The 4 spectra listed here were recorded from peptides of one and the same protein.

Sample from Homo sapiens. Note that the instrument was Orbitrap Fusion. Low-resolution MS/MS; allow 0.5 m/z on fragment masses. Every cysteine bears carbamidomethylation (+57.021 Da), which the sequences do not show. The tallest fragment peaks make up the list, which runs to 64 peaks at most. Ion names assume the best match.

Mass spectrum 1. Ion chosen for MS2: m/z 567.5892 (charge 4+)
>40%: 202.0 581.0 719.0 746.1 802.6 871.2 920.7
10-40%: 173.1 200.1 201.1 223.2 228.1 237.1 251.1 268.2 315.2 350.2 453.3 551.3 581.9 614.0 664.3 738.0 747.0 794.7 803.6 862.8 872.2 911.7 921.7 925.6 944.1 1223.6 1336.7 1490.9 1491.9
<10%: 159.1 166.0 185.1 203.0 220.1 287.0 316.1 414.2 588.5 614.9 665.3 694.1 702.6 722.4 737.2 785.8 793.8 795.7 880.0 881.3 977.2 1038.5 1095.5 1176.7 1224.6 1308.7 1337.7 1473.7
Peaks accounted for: y2+ +LK[Label:13C(6)15N(2)] 268.2, y4+ +GQ 453.3, y10+ 1176.7, y12++ +NL 702.6, y13+ +S 1490.9, y13++ 746.1, y14++ +I 802.6, y15++ +H 871.2, y15+++ 581.0, y16++ +V 920.7, y16+++ 614.0, y17++ +I 977.2, b3+ +ISN 315.2, b6+ +IVH 664.3, y2-NH3+ 251.1, a2+ 173.1, y8+ or y16-H2O++ 911.7, b6+ 13C 665.3, y13+ 13C 1491.9
Candidates, best first:
1) ISNIVHISNLVR[Label:13C(6)15N(4)]PFTLGQLK[Label:13C(6)15N(2)] - high, 99%

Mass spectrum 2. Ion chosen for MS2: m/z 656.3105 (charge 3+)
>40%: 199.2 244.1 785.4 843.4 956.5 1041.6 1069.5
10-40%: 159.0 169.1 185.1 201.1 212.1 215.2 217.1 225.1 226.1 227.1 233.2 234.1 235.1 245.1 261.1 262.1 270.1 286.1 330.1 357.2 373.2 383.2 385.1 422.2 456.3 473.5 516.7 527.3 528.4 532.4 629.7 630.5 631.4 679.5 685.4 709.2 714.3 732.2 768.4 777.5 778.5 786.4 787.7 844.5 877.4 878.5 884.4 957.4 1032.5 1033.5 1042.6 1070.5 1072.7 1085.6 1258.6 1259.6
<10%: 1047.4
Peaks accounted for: y1+ +R[Label:13C(6)15N(4)] 185.1, y2+ +T 286.1, y3+ +A 357.2, y4+ +V 456.3, y5+ +A 527.3, y7+ +EE 785.4, y8+ +V 884.4, y10+ +ST 1072.7, b2+ +SH 225.1, b3+ +C 385.1, b5+ +FV 631.4, b6+ +T 732.2, y7-NH3+ 768.4, b6-H2O+ 714.3, b7-H2O+ 877.4, y5+ 13C 528.4, y7+ 13C 786.4
Candidates, best first:
1) SHCFVTYSTVEEAVATR[Label:13C(6)15N(4)] - high, 99%

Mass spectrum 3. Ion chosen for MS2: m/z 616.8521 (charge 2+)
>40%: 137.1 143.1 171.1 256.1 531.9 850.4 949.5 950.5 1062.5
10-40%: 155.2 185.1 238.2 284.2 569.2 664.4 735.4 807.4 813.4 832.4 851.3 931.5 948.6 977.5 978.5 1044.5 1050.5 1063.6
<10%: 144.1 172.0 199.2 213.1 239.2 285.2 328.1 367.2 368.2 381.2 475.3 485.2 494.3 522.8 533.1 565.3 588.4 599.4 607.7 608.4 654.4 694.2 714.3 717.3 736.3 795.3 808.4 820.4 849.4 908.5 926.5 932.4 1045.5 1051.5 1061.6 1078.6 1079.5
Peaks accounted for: y1+ +K[Label:13C(6)15N(2)] 155.2, y5+ 569.2, y6+ +R[Label:13C(6)15N(4)] 735.4, y7+ +D 850.4, y8+ +V 949.5, y8++ 475.3, y9+ +L 1062.5, y9++ 531.9, y10++ +L 588.4, b2+ +GL 171.1, b3+ +L 284.2, b6+ +VDR[Label:13C(6)15N(4)] 664.4, b9+ +PSE 977.5, b10+ +T 1078.6, y1-H2O+ 137.1, y2-H2O+ 238.2, y3-H2O+ 367.2, y6-H2O+ 717.3, y7-H2O+ 832.4, y8-H2O+ 931.5, y9-H2O+ 1044.5, b10-NH3+ 1061.6, a2+ 143.1, a10+ 1050.5, y2+ or a3+ 256.1, prec-H2O++ 607.7, y6+ 13C 736.3, y7+ 13C 851.3, y8+ 13C 950.5, y9+ 13C 1063.6, b10+ 13C 1079.5
Candidates, best first:
1) GLLVDR[Label:13C(6)15N(4)]PSETK[Label:13C(6)15N(2)] - high, 99%

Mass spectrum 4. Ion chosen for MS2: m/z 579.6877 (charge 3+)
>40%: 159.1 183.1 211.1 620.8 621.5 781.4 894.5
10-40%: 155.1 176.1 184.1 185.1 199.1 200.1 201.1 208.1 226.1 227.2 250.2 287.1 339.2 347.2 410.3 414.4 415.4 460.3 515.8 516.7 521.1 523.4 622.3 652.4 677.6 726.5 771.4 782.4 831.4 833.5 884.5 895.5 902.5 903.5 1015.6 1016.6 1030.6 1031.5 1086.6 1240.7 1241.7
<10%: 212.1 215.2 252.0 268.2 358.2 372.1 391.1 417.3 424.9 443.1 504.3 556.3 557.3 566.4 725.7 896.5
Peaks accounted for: y1+ +K[Label:13C(6)15N(2)] 155.1, y2+ +A 226.1, y3+ +L 339.2, y4+ +A 410.3, y5+ +L 523.4, y6+ +E 652.4, y7+ +E 781.4, y8+ +I 894.5, y9+ +K[Label:13C(6)15N(2)] 1030.6, y9++ 515.8, y11+ +PL 1240.7, y11++ 620.8, y12++ +L 677.6, y13++ +P 726.5, b2+ +SA 159.1, b3+ +Q 287.1, a6+ 566.4, y7+ 13C 782.4, y8+ 13C 895.5, y9+ 13C 1031.5, y11+ 13C 1241.7
Candidates, best first:
1) SAQPLPLK[Label:13C(6)15N(2)]IEELALAK[Label:13C(6)15N(2)] - high, 99%

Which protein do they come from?
Apoptotic chromatin condensation inducer in the nucleus (ACIN1, Q9UKV3).

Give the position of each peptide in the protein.
SAQPLPLKIEELALAK (525-540), ISNIVHISNLVRPFTLGQLK (1010-1029), SHCFVTYSTVEEAVATR (1050-1066), GLLVDRPSETK (1097-1107).

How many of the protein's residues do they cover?
Covered: 64 of 1341 residues = 5%.